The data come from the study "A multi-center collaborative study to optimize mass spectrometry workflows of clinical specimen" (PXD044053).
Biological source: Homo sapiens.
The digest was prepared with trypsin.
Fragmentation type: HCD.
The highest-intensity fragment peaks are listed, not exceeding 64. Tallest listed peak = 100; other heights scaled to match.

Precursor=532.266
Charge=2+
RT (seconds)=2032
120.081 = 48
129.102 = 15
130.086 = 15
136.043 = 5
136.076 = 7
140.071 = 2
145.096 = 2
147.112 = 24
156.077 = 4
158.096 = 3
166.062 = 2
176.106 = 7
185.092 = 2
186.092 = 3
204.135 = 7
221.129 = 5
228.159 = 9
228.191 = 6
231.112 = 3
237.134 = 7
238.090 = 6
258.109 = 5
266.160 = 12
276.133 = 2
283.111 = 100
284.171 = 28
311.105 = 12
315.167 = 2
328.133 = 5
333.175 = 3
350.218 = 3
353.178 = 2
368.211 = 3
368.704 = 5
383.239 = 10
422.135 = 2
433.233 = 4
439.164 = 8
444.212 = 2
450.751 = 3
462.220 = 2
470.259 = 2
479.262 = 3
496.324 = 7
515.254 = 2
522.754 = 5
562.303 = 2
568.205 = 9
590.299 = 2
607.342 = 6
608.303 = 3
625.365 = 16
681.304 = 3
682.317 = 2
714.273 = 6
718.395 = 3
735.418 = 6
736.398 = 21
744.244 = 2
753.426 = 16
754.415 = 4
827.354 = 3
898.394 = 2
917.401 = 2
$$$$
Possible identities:
1) M[+31.9898]FQEIVHK | 0.90
Mods: dioxidation on M1
Chemical formula: C47H74N12O14S
Share of listed intensity explained: 74%
Fragment ions: 283.111 = a2+, 120.081 = immonium F, 284.171 = y2+, 147.112 = y1+, 736.398 = y6-NH3+, 625.365 = y5+, 753.426 = y6+, 129.102 = y1-H2O+, 130.086 = y1-NH3+, 311.105 = b2+, 266.160 = y2-H2O+, 383.239 = y3+, 568.205 = b4+, 439.164 = b3+, 496.324 = y4+, 237.134 = int VH, 735.418 = y6-H2O+, 258.109 = int QE, 368.704 = y6-NH3++, 136.043 = a1+, 350.218 = int IVH, 450.751 = y7++, 479.262 = int EIVH, 368.211 = y6-H2O++, 276.133 = int FQ, 422.135 = b3-NH3+, 470.259 = int QEIV